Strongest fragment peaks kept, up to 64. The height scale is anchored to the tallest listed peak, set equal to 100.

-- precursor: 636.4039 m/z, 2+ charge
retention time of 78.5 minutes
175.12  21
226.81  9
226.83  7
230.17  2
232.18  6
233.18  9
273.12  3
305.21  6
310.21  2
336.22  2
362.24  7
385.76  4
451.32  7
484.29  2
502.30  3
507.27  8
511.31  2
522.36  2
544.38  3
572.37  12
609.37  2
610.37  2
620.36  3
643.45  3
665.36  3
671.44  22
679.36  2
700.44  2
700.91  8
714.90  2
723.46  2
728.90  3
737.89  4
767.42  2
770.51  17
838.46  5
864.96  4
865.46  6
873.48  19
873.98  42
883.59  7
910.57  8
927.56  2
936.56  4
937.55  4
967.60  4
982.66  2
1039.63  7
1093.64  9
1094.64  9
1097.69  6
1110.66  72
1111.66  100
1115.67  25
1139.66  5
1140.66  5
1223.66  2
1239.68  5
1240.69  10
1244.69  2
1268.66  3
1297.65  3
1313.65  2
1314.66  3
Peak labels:
y1: 175.12
y2-NH3: 273.12
whole tag: 305.21
int(PLV): 310.21
b1: 362.24
y4-H2O: 484.29
y4: 502.30
int(PLVVL): 522.36
a3: 544.38
b3: 572.37
a4: 643.45
b4: 671.44
y6: 700.44
b5: 770.51
b6: 883.59
y8: 910.57
b7: 982.66
b8: 1097.69
Potential peptides:
1) (tmtpro)-GPLVVLVDR | secure
Modifications: a TMTpro tag on the N-terminus | Chemical formula: C52[13C]7H103N13[15N]2O15 | Monoisotopic mass: 1270.7934 Da | Mass error: -0.1 ppm | Residues whose order the peaks leave open: P2-L3

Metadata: The proteins underwent trypsin digestion. Mass spectrometer: Orbitrap Fusion Lumos.